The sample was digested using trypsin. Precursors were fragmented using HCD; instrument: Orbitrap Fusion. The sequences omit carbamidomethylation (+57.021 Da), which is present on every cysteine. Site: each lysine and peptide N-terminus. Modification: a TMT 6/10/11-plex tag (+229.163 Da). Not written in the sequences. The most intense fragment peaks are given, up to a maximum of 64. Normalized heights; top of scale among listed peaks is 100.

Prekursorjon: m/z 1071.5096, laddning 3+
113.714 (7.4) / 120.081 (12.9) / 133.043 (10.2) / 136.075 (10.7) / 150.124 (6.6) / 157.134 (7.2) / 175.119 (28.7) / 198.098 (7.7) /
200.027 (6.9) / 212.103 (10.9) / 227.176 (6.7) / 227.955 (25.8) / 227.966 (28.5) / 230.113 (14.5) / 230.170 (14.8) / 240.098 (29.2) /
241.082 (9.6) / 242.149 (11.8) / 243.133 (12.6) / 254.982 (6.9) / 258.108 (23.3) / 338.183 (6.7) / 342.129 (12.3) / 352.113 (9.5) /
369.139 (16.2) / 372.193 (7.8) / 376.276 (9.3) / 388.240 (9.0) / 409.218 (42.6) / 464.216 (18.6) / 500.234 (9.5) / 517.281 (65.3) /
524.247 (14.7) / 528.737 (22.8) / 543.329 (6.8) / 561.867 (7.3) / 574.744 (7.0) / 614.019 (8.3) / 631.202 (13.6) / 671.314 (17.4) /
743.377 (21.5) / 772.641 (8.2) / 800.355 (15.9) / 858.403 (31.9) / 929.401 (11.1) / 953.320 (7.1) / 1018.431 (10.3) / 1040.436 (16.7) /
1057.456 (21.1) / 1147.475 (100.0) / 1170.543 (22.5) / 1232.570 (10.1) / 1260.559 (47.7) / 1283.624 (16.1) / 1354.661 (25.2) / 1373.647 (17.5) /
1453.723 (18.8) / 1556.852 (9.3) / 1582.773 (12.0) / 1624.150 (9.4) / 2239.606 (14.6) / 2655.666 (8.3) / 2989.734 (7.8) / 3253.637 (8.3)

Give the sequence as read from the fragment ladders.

With a charge of 3+, the precursor at m/z 1071.5096 amounts to 3211.507 Da as a neutral molecule.

The y ions, taken from the C-terminus, build up from water plus a proton (19.018):
y1 175.119: +156.101 = R
y2 338.183: +163.064 = Y
y3 409.218: +71.035 = A
y4 524.247: +115.029 = D
y5 671.314: +147.067 = F
y6 800.355: +129.041 = E
y7 929.401: +129.046 = E
y8 1057.456: +128.055 = Q
y9 1170.543: +113.087 = L/I
y10 1283.624: +113.081 = L/I
y11 1354.661: +71.037 = A
y12 1453.723: +99.062 = V
y13 1582.773: +129.050 = E
The gap from the last y ion to the whole peptide (MH+) is 1629.74, which corresponds to a gap, left open

b ions read from the N-terminal end; the starting point is a proton (1.007):
b2 388.240: +387.233 = a mass that would fit A + S, or G + T, after taking off the terminal +229.16
b3 517.281: +129.041 = E
b5 743.377: +226.096 = a mass that would fit E + P
b6 858.403: +115.026 = D
b7 1018.431: +160.028 = C(+57.02)
b8 1147.475: +129.044 = E
b9 1260.559: +113.084 = L/I
b10 1373.647: +113.088 = L/I

Between the cleavages of b 1373.647 and y 1582.773, by the precursor mass: 257.10 = a mass that would fit A + W, or C(+57.02) + P, or E + Q

Reading, N- to C-terminus: [gap 387.233]E[gap 226.096]DCELL[gap 257.10]EVALLQEEFDAYR (unresolved stretches are given as masses). L = Leu or Ile.

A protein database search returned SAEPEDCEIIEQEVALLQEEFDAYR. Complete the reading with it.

Gap 387.233 -> [+229.1629]-SA (387.232)
Gap 226.096 -> PE (226.095)
Gap 257.10 -> EQ (257.101)
Peptide mass: 3211.507 Da (calculated).

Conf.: 99%
Peaks accounted for:
y1: 175.119
y2: 338.183
y3: 409.218
y4: 524.247
y5: 671.314
y6: 800.355
y7: 929.401
y8: 1057.456
y9: 1170.543
y10: 1283.624
y11: 1354.661
y12: 1453.723
y13: 1582.773
b2: 388.240
b3: 517.281
b5: 743.377
b6: 858.403
b7: 1018.431
b8: 1147.475
b9: 1260.559
b10: 1373.647
y8-17: 1040.436
a9: 1232.570
int. II: 227.176
int. EQ-28: 230.113
int. EQ-18: 240.098
int. LQ: 242.149
int. EI: 243.133
int. EQ: 258.108
int. PED: 342.129
int. IEQE: 500.234
int. PEDCE: 631.202
imm F: 120.081
imm C(cam): 133.043
imm Y: 136.075
whole tag: 230.170